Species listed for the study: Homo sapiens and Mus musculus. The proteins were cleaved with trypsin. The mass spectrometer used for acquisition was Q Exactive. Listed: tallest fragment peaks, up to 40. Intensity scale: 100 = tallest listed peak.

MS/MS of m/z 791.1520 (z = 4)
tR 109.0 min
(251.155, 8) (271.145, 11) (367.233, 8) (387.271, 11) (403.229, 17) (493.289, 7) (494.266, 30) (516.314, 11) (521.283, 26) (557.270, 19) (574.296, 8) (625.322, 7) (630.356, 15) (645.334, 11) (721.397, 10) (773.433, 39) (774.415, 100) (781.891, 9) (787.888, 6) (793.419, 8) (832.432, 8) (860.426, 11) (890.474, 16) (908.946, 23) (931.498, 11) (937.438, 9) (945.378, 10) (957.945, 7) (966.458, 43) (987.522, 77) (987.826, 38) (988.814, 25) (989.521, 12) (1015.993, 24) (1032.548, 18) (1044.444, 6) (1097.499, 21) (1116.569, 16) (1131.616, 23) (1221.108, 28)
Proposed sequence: SLGNVIHPDVVVN[Deamidated]GGQDQSKEPPYGADVLR (confidence 90%)
Theoretical neutral mass: 3160.5789 Da
Error: -0.0 ppm
Backbone bonds with an ion: 13 of 29
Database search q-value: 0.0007
Protein: Isoleucine--tRNA ligase, mitochondrial (IARS2, Q9NSE4)
Precursor neutral mass: 3160.579 Da
Peak labels:
| m/z | ion |
|---|---|
| 987.522 | y_9+ |
| 966.458 | y_18++ |
| 987.826 | y_28+++ |
| 494.266 | y_9++ |
| 1221.108 | y_23++ |
| 1015.993 | y_19++ |
| 1131.616 | b_11+ |
| 908.946 | y_17++ |
| 1032.548 | b_10+ |
| 1116.569 | y_10+ |
| 890.474 | y_8+ |
| 630.356 | y_6+ |
| 387.271 | y_3+ |
| 721.397 | b_7+ |
| 793.419 | y_7+ |
| 957.945 | y_18-NH3++ |
| 625.322 | internal PDVVVN[Deamidated] |
| 787.888 | y_14++ |